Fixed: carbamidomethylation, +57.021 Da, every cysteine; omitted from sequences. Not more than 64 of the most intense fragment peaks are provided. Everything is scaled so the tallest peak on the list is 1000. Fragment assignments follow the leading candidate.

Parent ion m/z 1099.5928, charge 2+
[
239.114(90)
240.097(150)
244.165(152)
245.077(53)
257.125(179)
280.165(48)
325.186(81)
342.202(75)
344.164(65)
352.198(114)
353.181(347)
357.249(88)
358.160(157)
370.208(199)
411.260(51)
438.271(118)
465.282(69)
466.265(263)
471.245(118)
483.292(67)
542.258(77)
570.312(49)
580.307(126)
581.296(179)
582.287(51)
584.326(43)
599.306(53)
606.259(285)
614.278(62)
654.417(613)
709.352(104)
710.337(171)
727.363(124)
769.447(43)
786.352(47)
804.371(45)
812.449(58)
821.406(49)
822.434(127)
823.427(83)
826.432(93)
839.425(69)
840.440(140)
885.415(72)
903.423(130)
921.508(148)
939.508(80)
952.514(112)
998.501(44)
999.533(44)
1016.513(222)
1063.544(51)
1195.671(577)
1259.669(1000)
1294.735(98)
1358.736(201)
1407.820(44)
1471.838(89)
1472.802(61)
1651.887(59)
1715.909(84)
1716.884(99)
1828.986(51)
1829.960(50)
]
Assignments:
- 244.165: y2
- 357.249: y3
- 654.417: y6
- 769.447: y7
- 1063.544: y9
- 1259.669: y11
- 1358.736: y12
- 1715.909: y15
- 1828.986: y16
- 257.125: b2
- 370.208: b3
- 483.292: b4
- 727.363: b6
- 840.440: b7
- 939.508: b8
- 1195.671: y11-CH4SO
- 1294.735: y12-CH4SO
- 1407.820: y13-CH4SO
- 1651.887: y15-CH4SO
- 239.114: b2-H2O
- 240.097: b2-NH3
- 352.198: b3-H2O
- 353.181: b3-NH3
- 465.282: b4-H2O
- 466.265: b4-NH3
- 580.307: b5-H2O
- 581.296: b5-NH3
- 709.352: b6-H2O
- 710.337: b6-NH3
- 822.434: b7-H2O
- 823.427: b7-NH3
- 921.508: b8-H2O
- 812.449: a7
- 245.077: internal-DE
- 342.202: internal-LID
- 344.164: internal-PVM[Oxidation]
- 358.160: internal-IDE
- 411.260: internal-PTVL
- 471.245: internal-LIDE
- 606.259: internal-PVM[Oxidation]FD
Peptide: QQLIDELVPVM[Oxidation]FDPTVLPK, probability 99%
Modified residues: oxidation on M11; Formula: C101H164N22O30S; Cleavages seen: 11 of 18; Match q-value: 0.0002; Organism: Segatella baroniae; Neutral mass: 2197.171 Da; Order not fixed by the main ion series: D5-E6, P9-V10, M11-F12, P14-V16, P18-K19

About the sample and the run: The specimen is from Segatella baroniae B14. Sample conditions: strain: B14; material: cells; medium: M2-B. Peptides were generated by digestion with trypsin. Instrument = Q Exactive HF; fragmentation = HCD.